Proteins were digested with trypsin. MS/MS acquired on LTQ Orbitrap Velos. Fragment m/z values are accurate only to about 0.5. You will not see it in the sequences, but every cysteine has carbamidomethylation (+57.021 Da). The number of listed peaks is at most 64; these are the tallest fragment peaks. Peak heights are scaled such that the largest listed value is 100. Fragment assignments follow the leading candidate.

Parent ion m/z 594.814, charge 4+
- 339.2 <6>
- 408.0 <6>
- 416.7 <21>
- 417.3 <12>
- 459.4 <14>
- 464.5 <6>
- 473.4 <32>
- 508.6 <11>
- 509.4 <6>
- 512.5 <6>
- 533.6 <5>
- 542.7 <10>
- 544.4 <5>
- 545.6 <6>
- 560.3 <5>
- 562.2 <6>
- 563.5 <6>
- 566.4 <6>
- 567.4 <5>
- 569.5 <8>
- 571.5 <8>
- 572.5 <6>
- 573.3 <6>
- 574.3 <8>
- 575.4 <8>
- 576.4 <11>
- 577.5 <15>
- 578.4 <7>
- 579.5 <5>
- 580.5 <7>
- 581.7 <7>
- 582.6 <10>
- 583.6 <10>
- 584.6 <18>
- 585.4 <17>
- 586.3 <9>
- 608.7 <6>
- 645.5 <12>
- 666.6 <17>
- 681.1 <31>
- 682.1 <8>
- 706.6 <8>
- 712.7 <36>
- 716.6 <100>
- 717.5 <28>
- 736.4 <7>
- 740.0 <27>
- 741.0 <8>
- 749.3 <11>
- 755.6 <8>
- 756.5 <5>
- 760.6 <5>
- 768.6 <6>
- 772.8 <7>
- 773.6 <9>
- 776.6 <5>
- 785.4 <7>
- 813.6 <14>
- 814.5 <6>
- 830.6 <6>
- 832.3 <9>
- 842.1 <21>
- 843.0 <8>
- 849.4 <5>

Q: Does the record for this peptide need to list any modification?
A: No.

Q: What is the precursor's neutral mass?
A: 2375.227 Da; that is (m/z − 1.00728) times 4.

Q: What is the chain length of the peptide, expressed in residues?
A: Residues: 21.

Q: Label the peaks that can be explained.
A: 560.3 y5; 760.6 y7; 645.5 y11^2+; 681.1 y12^2+; 716.6 y13^2+; 830.6 y15^2+; 712.7 y19^3+; 832.3 b7; 416.7 b7^2+; 473.4 b8^2+

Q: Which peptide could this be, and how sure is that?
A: IQHHSNDIAALRPYLSDNLAK (99%)

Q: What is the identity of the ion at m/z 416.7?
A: The ion observed at m/z 416.7 is b7^2+. It represents the first 7 residues (IQHHSND), charge 2+.

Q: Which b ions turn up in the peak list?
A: b7 and b8.